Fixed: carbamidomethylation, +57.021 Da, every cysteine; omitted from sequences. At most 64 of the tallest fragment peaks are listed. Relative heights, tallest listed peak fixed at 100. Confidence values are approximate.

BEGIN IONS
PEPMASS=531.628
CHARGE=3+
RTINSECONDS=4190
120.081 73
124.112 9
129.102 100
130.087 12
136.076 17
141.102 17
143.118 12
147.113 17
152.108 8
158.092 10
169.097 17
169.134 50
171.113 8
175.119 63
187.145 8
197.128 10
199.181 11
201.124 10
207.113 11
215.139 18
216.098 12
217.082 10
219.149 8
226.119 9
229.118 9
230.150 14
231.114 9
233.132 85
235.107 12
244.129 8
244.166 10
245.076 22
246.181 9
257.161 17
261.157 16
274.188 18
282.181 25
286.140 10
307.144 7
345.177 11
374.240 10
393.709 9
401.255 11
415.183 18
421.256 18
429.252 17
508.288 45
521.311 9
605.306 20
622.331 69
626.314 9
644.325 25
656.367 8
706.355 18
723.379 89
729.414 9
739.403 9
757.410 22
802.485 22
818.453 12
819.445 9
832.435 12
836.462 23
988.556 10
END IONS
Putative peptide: TKDEIGLLTNSFVR
P(correct): 99%
Next best: none
Theoretical neutral mass: 1591.8570 Da
Protein: Adenylate cyclase, putative (TDE_1986, Q73L79)
Protein's organism: Treponema denticola
Observed mass: 1591.862 Da
Fragment annotation:
120.081 → immonium F
143.118 → internal IG-CO
158.092 → y1-NH3
171.113 → internal IG
175.119 → y1
187.145 → internal LT-CO
197.128 → internal LT-H2O
207.113 → internal SF-CO
215.139 → internal LT
216.098 → internal TN
217.082 → internal DE-CO
230.150 → b2
235.107 → internal SF
244.129 → internal KD
245.076 → internal DE
257.161 → y2-NH3
274.188 → y2
345.177 → b3
415.183 → internal DEIG
421.256 → y3
508.288 → y4
605.306 → y5-NH3
622.331 → y5
626.314 → b6-H2O
644.325 → b6
706.355 → y6-NH3
723.379 → y6
729.414 → a7
739.403 → b7-H2O
757.410 → b7
818.453 → y7-H2O
836.462 → y7
988.556 → y9-H2O

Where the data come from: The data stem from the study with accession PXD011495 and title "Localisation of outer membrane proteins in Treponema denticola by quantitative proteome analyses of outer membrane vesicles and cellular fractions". The sample originates from Treponema denticola ATCC 35405. Conditions of this sample: strain: ATCC 35405. Proteins were digested with trypsin. Which instrument and fragmentation? Q Exactive and HCD.